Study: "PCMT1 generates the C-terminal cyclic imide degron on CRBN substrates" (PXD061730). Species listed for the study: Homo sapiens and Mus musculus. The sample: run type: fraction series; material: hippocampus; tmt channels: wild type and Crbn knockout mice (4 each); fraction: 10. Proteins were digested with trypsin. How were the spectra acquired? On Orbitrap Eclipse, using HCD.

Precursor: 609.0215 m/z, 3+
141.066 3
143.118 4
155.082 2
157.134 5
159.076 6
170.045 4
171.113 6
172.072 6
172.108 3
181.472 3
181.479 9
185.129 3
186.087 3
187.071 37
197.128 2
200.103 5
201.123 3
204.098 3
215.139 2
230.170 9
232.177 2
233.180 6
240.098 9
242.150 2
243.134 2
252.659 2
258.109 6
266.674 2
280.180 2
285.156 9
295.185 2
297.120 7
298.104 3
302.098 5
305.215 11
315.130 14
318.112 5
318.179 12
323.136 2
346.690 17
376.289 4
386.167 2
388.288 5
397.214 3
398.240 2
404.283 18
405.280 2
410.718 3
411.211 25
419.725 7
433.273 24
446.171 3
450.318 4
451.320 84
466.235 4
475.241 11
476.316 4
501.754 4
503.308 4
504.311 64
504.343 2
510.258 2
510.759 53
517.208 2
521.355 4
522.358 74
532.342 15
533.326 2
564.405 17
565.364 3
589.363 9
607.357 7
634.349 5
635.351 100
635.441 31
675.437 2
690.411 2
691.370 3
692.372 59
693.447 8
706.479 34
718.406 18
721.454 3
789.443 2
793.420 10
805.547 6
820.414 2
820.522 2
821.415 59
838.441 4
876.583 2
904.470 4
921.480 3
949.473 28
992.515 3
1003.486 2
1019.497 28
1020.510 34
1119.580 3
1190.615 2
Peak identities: 451.320 = y1 +K(tmtpro) | 522.358 = y2 +A | 635.441 = y3 +L | 706.479 = y4 +A | 805.547 = y5 +V | 876.583 = y6 +A | 433.273 = b1 +(tmtpro)-Q | 504.311 = b2 +A | 635.351 = b3 +M | 692.372 = b4 +G | 821.415 = b5 +E | 949.473 = b6 +Q | 1020.510 = b7 +A | 1119.580 = b8 +V | 1190.615 = b9 +A | 504.343 = y2-H2O | 1003.486 = b7-NH3 | 405.280 = a1 | 476.316 = a2 | 607.357 = a3 | 793.420 = a5 | 921.480 = a6 | 992.515 = a7 | 143.118 = int AV-CO | 157.134 = int AL-CO | 159.076 = int GE-CO | 171.113 = int AV | 172.108 = int QA-CO | 185.129 = int AL | 187.071 = int GE | 200.103 = int QA | 240.098 = int EQ-H2O | 242.150 = int AVA | 258.109 = int EQ | 297.120 = int GEQ-H2O | 315.130 = int GEQ | 318.112 = int MGE | 386.167 = int GEQA | 446.171 = int MGEQ | 305.215 = tag ion
Plausible peptides:
1) (tmtpro)-QAMGEQAVALAK(tmtpro) - very strong
Chemical formula: C67[13C]14H139N17[15N]4O23S | Intensity explained: 66% | Backbone bonds with an ion: 11 of 11 | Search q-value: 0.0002 | Source protein: Propionyl-CoA carboxylase alpha chain, mitochondrial (Pcca, Q91ZA3) | Position in protein: 310-321 | Species: Mus musculus | Measured neutral mass: 1824.043 Da